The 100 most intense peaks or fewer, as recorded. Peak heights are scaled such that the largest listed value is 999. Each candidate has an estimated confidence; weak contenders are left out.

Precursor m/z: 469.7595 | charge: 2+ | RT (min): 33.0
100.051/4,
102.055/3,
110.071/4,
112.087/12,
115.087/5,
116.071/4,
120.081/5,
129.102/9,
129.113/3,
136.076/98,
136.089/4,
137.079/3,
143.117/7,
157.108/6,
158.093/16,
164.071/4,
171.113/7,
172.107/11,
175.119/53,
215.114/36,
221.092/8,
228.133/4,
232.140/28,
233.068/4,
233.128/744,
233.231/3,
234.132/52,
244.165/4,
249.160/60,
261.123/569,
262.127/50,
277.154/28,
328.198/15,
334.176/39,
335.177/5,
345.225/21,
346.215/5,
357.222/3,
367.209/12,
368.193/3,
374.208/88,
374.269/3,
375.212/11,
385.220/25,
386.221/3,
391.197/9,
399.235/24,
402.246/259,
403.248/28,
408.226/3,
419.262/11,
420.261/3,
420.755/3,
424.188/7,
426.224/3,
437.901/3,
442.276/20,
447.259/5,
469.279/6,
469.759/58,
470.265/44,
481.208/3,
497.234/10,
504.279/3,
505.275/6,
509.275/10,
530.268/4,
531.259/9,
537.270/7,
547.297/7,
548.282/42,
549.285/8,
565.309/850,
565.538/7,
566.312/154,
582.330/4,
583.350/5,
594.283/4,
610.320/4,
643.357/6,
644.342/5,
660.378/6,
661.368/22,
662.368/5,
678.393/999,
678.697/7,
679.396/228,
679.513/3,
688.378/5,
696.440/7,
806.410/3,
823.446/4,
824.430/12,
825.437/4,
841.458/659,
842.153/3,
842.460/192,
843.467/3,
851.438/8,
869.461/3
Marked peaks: 112.087 [immonium R-NH3], 129.113 [immonium R], 136.076 [immonium Y], 137.079 [immonium Y 13C], 143.117 [internal GI-CO], 157.108 [y1-H2O], 158.093 [y1-NH3], 171.113 [internal GI], 175.119 [y1], 215.114 [y2-NH3], 221.092 [internal YG], 228.133 [internal GIG], 232.140 [y2], 233.128 [a2], 234.132 [a2 13C], 249.160 [internal YI-CO], 261.123 [b2], 262.127 [b2 13C], 277.154 [internal YI], 328.198 [y3-NH3], 334.176 [internal IYG], 335.177 [internal IYG 13C], 345.225 [y3], 346.215 [a3], 374.208 [b3], 375.212 [b3 13C], 385.220 [y4-NH3], 386.221 [y4-NH3 13C], 391.197 [internal YGIG], 402.246 [y4], 403.248 [y4 13C], 447.259 [internal IYGI], 469.759 [p++], 470.265 [p++ 13C], 509.275 [a4], 537.270 [b4], 548.282 [y5-NH3], 549.285 [y5-NH3 13C], 565.309 [y5], 566.312 [y5 13C], 661.368 [y6-NH3], 662.368 [y6-NH3 13C], 678.393 [y6], 679.396 [y6 13C], 824.430 [y7-NH3], 825.437 [y7-NH3 13C], 841.458 [y7], 842.460 [y7 13C], 843.467 [y7 13C2]
Assignment: PYIYGIGR (99%)
PTMs: none
Formula: C45H67N11O11
Theoretical neutral mass: 937.5022 Da
Precursor error: +2.4 ppm
Neutral mass: 937.504 Da
Peptide ends: one end was not made by the enzyme

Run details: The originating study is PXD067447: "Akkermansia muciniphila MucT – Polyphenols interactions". Source species: Akkermansia muciniphila ATCC BAA-835. The sample: strain: MucT (ATCC BAA-835); material: cells; medium: basal medium; treatment: vehicle control; time: 12 h. Digested with trypsin. These are HCD spectra acquired on Orbitrap Exploris 480.